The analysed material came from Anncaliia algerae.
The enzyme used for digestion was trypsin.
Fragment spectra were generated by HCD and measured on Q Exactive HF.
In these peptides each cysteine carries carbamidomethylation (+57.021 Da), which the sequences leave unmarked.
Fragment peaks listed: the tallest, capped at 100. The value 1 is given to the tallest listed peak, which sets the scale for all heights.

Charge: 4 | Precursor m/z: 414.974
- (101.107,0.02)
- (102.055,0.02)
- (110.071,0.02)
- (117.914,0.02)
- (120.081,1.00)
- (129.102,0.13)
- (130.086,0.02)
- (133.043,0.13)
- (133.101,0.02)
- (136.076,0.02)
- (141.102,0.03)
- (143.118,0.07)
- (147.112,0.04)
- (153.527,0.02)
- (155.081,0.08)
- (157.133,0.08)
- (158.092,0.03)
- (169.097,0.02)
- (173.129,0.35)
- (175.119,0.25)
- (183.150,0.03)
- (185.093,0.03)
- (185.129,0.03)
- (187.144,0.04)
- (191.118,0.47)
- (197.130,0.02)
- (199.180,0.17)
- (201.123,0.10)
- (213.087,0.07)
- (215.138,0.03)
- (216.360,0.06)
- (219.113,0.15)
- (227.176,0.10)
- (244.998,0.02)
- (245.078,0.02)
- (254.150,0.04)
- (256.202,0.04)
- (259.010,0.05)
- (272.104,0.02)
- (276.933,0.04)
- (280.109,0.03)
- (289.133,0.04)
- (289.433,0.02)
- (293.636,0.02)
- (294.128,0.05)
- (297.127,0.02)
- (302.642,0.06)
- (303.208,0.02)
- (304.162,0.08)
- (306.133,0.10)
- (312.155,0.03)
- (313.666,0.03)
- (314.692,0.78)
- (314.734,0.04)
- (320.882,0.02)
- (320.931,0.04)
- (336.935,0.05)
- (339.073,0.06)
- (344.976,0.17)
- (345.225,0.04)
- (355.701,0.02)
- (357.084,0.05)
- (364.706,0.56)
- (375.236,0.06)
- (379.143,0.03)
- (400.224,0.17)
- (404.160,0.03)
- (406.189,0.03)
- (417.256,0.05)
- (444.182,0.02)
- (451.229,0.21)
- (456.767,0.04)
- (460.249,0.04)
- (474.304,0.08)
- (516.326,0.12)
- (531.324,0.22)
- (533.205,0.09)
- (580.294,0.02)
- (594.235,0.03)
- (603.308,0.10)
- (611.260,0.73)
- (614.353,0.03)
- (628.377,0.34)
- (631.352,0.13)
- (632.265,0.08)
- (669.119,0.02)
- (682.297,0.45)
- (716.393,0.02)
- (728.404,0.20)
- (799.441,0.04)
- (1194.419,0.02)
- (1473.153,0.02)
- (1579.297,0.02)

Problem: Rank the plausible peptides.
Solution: {"CKDEVLLAPDVNKR": 0.99}

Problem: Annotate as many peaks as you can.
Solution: 175.119 is y(1), 417.256 is y(3), 516.326 is y(4), 631.352 is y(5), 728.404 is y(6), 364.706 is y(6)(2+), 799.441 is y(7), 400.224 is y(7)(2+), 456.767 is y(8)(2+), 289.133 is b(2), 404.160 is b(3), 533.205 is b(4), 632.265 is b(5), 158.092 is y(1)-17, 355.701 is y(6)-18(2+), 272.104 is b(2)-17, 133.043 is a(1), 312.155 is internal PDV, 101.107 is imm K, 102.055 is imm E

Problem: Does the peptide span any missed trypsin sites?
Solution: missed=2; after K2 and K13.